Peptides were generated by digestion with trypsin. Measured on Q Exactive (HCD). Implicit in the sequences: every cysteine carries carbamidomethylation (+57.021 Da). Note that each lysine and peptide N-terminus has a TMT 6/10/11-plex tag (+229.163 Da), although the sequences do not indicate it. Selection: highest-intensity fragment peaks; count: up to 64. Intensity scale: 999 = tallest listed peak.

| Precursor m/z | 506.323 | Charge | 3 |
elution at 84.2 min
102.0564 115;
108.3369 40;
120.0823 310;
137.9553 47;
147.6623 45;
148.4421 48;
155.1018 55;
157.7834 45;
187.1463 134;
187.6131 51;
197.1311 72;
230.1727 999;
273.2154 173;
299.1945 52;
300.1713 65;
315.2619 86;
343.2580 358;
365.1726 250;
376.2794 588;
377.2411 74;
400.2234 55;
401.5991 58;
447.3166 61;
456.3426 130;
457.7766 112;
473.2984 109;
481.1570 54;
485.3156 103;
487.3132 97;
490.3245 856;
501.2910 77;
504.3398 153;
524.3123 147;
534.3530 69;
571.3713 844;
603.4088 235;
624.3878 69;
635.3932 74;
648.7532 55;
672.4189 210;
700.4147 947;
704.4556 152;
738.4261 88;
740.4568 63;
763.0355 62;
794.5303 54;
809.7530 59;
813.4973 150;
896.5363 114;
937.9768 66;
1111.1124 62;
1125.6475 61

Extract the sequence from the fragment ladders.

From precursor m/z 506.323 and charge 3+, the neutral mass comes to 1515.947 Da.

y series, read from the C-terminus, starting from water plus a proton (19.018):
y1 376.2794: +357.2616 = K(+229.16)
y2 490.3245: +114.0451 = N
y3 603.4088: +113.0843 = L/I
y4 704.4556: +101.0468 = T
Remainder from the last y ion to MH+: 812.50 = a gap of unknown composition

b ladder, read from the N-terminal end, beginning with a proton (1.007):
b1 343.2580: +342.2507 = L/I with the terminal +229.16
b2 456.3426: +113.0846 = L/I
b3 571.3713: +115.0287 = D
b4 700.4147: +129.0434 = E
b5 813.4973: +113.0826 = L/I

The peptide assignment is ILDELTLNK, for which the calculated mass is 1515.928 Da. The ladders do not distinguish L from I.

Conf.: 99%
Interpreted peaks:
* 230.1727 = tag ion
* 700.4147 = b4
* 490.3245 = y2
* 571.3713 = b3
* 376.2794 = y1
* 343.2580 = b1
* 603.4088 = y3
* 672.4189 = a4
* 704.4556 = y4
* 813.4973 = b5
* 456.3426 = b2
* 102.0564 = Imm-E
* 896.5363 = b6-18
* 473.2984 = y2-17
* 315.2619 = a1